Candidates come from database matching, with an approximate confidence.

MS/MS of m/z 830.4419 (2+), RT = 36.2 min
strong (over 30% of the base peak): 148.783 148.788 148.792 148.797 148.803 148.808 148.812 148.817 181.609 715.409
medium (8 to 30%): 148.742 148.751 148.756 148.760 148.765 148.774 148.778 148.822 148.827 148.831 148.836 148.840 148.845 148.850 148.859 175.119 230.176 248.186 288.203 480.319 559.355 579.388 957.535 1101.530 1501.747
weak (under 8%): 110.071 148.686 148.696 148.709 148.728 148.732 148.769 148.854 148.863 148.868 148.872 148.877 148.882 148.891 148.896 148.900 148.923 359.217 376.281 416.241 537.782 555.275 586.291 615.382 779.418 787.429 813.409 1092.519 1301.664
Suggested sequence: unknown

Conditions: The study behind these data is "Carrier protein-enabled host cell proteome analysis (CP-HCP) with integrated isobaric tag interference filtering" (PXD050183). The specimen is from Escherichia coli. Conditions of this sample: strain: DH5-alpha; material: cell lysate digest; medium: LB broth. The peptides come from proteins digested with trypsin. Measured on Orbitrap Fusion (HCD).